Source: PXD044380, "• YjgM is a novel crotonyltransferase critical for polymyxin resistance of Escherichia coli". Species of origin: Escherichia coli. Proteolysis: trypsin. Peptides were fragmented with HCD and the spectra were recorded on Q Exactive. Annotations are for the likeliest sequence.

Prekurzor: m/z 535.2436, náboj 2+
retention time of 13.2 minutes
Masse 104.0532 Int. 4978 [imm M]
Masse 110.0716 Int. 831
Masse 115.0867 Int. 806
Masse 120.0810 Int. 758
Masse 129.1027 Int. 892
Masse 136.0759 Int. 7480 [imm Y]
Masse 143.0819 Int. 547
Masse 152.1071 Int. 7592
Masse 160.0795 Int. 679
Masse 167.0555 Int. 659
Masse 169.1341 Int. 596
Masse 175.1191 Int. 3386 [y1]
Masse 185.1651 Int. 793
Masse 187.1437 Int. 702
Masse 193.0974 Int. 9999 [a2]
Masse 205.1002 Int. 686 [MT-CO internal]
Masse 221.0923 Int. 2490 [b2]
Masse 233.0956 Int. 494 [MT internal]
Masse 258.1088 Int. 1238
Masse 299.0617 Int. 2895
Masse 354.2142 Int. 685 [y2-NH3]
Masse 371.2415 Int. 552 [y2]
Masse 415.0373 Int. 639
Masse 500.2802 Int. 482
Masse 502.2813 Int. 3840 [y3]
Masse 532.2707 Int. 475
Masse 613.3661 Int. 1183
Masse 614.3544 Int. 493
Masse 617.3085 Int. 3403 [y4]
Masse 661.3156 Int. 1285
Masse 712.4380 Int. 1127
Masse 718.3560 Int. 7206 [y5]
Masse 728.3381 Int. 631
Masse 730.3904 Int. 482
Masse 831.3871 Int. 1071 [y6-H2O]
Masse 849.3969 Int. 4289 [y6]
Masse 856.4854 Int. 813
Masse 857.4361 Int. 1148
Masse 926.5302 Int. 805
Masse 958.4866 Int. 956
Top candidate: GYMTDMK[+68.0262]R
Reliability: 99%
Theoretical neutral mass: 1068.4732 Da; Intensity explained: 63%; Backbone bonds with an ion: 6 of 7; From protein: Ketol-acid reductoisomerase (NADP(+)) (ilvC, P58256); Organism: Escherichia coli; Precursor neutral mass: 1068.473 Da